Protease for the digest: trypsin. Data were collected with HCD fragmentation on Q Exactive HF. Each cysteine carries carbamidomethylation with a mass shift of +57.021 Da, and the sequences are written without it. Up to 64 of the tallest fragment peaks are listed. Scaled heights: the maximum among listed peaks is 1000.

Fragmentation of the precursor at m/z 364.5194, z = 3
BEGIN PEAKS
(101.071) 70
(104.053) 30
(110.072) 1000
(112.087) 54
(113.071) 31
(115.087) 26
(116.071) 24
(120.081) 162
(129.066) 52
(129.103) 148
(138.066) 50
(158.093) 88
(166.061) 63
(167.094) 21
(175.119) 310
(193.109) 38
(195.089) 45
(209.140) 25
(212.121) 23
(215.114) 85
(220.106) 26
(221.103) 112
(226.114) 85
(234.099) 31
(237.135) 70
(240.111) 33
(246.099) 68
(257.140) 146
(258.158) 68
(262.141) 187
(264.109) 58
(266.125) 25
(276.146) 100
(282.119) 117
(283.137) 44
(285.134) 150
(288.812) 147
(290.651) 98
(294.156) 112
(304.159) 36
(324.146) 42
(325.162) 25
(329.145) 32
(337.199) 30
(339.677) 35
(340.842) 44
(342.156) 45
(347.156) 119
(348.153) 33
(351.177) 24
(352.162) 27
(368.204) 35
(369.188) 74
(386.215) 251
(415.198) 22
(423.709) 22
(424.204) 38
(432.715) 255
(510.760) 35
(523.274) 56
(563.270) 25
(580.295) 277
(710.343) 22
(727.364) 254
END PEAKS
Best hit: AGVHFGHQT[Dehydrated]R 90%
Explained intensity: 73%
Bond coverage: 9 of 9
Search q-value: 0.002
Observed mass: 1090.536 Da
Peak assignments: 101.07 is a2 | 110.07 is imm(H) | 112.09 is imm(R-NH3) | 120.08 is imm(F) | 129.07 is b2 | 158.09 is y1-NH3 | 167.09 is internal GH-CO | 175.12 is y1 | 195.09 is internal GH | 209.14 is internal VH-CO | 237.14 is internal VH | 257.14 is internal HF-CO | 258.16 is y2 | 262.14 is y4++ | 266.13 is internal HQ | 285.13 is internal HF | 288.81 is y7+++ | 290.65 is y5++ | 294.16 is internal GVH | 340.84 is y9+++ | 342.16 is internal HFG | 368.20 is y3-H2O | 369.19 is y3-NH3 | 386.22 is y3 | 423.71 is y7-H2O++ | 424.20 is y7-NH3++ | 432.72 is y7++ | 510.76 is y9++ | 523.27 is y4 | 563.27 is y5-NH3 | 580.30 is y5 | 710.34 is y6-NH3 | 727.36 is y6